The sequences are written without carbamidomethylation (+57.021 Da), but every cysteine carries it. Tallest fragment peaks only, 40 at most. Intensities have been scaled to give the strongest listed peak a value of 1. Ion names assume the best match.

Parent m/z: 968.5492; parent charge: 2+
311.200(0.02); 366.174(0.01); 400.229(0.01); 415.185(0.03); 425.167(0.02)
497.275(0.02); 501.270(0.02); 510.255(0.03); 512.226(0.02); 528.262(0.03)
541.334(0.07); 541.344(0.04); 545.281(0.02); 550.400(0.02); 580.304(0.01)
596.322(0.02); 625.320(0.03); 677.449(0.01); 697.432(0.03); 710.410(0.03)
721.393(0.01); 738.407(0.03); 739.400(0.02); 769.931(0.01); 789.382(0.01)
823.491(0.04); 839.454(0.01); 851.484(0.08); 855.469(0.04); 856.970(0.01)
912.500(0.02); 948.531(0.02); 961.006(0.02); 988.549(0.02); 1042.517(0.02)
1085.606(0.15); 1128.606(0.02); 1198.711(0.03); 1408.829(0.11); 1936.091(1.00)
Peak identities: 541.334: y5+ | 697.432: y6+ +R | 988.549: y8+ +YQ | 1085.606: y9+ +P | 1198.711: y10+ +L | 1408.829: y12+ +PL | 855.469: y15++ +GDE | 528.262: b5+ | 625.320: b6+ +P | 738.407: b7+ +L | 851.484: b8+ +L | 948.531: b9+ +P | 510.255: b5-H2O+ | 710.410: a7+ | 823.491: a8+ | 1936.091: precursor+ | 545.281: int. PYQR
Candidates: {"LIGDEPLLPYQRPPLSK": "firm"}
Mods: none
Molecular formula: C90H146N22O25
Mass error: +0.5 ppm
Share of listed intensity explained: 81%
Bond coverage: 8 of 16
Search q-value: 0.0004
Source protein: Phenylpropionate dioxygenase ferredoxin reductase subunit (CCNA_03640, A0A0H3CFH7)
Organism: Caulobacter vibrioides
Measured neutral mass: 1935.084 Da
Cleavage: one end was not made by the enzyme
Stretches of unproven order: G3-E5, Y10-Q11, P13-K17

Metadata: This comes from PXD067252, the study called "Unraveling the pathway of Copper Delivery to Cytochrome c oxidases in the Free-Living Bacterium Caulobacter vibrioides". The sample was prepared from Caulobacter vibrioides NA1000. Sample conditions: strain: NA1000; material: whole cells. Digestion was done with trypsin. The instrument used was timsTOF Pro.